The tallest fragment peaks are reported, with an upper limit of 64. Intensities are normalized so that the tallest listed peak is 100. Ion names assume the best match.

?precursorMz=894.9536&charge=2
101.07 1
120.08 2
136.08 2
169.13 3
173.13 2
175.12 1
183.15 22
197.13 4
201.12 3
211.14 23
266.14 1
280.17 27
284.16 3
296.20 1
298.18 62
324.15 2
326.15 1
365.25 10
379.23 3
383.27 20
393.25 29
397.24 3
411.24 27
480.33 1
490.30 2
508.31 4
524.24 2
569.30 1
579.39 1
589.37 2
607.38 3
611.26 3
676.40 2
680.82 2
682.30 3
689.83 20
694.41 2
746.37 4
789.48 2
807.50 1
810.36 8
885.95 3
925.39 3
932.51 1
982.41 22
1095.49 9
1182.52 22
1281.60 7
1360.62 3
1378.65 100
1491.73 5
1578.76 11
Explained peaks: {"imm(Q)": 101.07, "internal PV-28": 169.13, "internal LS-28": 173.13, "y1": 175.12, "a2": 183.15, "internal PV": 197.13, "internal LS": 201.12, "b2": 211.14, "b3-18": 280.17, "internal PVS": 284.16, "b3": 298.18, "b4-18": 393.25, "internal SLPV": 397.24, "b5-18": 490.30, "b5": 508.31, "internal PVSLGD": 569.30, "b6-18": 589.37, "b6": 607.38, "y5": 611.26, "b7-18": 676.40, "y13-18^2+": 680.82, "y6": 682.30, "y13^2+": 689.83, "b7": 694.41, "y14^2+": 746.37, "b8-18": 789.48, "b8": 807.50, "y7": 810.36, "p-18^2+": 885.95, "y8": 925.39, "y9": 982.41, "y10": 1095.49, "y11": 1182.52, "y12": 1281.60, "y13": 1378.65, "y14": 1491.73, "y15": 1578.76}
Peptide: PLSLPVSLGDQASISC[Methylthio]R (confident)
Chemical formula: C75H129N21O25S2
Calculated monoisotopic mass: 1787.8910 Da
Share of listed intensity explained: 85%
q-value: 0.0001
Neutral mass: 1787.893 Da
Specificity: one end was not made by the enzyme

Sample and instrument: Protease for the digest: trypsin. Tandem mass spectra were obtained on LTQ Orbitrap Elite.